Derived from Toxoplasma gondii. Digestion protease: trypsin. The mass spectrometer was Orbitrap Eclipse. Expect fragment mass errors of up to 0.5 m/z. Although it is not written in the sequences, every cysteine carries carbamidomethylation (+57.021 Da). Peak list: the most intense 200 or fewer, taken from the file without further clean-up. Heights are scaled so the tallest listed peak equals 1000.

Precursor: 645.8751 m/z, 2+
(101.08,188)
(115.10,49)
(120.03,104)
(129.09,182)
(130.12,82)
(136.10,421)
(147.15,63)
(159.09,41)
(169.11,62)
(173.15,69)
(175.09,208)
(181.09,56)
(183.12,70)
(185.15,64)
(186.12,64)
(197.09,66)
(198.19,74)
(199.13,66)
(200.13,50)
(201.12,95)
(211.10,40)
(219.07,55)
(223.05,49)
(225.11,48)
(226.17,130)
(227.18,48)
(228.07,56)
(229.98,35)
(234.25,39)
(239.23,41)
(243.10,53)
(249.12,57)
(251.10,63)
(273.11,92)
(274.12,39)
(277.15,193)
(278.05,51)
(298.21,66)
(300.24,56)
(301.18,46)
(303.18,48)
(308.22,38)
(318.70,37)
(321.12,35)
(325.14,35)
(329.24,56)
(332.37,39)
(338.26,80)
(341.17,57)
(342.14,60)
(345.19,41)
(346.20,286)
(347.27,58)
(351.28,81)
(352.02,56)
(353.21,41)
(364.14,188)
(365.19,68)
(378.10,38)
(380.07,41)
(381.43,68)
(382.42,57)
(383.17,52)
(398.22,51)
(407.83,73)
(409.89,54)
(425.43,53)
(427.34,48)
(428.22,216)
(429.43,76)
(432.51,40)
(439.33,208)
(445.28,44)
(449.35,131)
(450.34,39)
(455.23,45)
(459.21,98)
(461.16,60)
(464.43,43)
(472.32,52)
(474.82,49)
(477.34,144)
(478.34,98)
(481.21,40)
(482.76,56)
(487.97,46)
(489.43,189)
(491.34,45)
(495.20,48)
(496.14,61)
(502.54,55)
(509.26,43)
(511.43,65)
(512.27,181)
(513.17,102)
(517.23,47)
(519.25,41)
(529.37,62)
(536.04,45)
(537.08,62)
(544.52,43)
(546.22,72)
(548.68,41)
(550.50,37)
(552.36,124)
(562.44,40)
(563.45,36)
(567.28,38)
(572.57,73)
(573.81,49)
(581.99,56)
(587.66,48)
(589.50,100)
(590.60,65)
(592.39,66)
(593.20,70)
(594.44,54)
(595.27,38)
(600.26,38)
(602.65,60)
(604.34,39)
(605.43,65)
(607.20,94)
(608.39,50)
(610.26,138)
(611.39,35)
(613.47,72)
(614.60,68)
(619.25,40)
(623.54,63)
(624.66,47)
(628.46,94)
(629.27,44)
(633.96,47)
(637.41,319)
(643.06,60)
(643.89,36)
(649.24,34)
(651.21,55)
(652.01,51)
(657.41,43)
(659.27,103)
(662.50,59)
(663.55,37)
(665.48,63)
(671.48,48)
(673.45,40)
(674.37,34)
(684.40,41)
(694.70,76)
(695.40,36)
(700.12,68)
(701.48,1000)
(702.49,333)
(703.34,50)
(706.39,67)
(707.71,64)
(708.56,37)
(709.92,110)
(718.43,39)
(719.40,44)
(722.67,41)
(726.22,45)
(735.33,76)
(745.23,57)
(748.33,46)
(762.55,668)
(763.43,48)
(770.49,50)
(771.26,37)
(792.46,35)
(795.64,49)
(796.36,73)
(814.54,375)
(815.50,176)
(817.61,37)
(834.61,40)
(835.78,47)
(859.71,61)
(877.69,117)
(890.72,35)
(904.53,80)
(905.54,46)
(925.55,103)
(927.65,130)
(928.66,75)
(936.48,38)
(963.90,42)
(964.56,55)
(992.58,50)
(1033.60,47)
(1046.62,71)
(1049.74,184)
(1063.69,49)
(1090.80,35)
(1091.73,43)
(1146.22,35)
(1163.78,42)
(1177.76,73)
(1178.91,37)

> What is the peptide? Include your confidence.
LSYLLPDSVKR [0.99]

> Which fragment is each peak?
ion	m/z
y6	701.48
imm Y	136.10
y7	814.54
y6 iso1	702.49
b3-H2O	346.20
y1	175.09
y4	489.43
b3	364.14
y7 iso1	815.50
b4	477.34
a4	449.35
y8	927.65
y10^2	589.50
b2	201.12
y6^2	351.28
y8 iso1	928.66
y10	1177.76
b2-H2O	183.12
a2	173.15
y10 iso1	1178.91

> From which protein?
Uncharacterized protein (TGME49_272000, S8GJ76), residues 1247 to 1257.

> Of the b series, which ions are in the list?
b2, b3 and b4.

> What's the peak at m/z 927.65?
The m/z 927.65 peak is y8, meaning the last 8 residues (LLPDSVKR), charge 1+.